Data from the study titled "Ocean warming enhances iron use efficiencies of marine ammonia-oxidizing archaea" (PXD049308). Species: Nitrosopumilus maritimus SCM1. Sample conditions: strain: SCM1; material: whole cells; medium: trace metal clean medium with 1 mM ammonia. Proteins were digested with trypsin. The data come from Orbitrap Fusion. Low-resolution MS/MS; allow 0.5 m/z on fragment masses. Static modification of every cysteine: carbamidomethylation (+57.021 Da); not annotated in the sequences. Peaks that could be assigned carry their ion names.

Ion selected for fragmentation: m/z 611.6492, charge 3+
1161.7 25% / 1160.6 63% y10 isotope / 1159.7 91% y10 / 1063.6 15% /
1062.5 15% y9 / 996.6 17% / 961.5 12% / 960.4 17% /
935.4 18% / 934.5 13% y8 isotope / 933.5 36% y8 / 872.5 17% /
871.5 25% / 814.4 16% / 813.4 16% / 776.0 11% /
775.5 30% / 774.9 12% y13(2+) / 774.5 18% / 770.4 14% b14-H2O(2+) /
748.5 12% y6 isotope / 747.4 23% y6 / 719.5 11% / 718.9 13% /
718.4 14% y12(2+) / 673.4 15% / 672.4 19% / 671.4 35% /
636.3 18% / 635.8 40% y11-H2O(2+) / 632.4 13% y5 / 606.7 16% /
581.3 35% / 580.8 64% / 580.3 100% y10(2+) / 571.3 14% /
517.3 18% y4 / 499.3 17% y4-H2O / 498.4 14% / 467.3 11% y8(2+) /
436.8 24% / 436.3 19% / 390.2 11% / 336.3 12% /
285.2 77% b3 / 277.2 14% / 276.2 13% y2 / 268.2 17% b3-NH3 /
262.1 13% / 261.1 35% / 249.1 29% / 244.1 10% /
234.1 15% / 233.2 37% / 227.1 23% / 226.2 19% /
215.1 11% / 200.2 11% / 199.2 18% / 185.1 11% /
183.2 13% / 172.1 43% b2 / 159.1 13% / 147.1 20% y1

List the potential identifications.
1. NGLLFEPESVDDLKEK | 0.99

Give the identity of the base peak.
mz=580.3; ion=y10(2+); description=the last 10 residues (PESVDDLKEK), charge 2+

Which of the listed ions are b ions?
b2 and b3.

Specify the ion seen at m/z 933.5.
m/z 933.5 = y8; the last 8 residues (SVDDLKEK), charge 1+.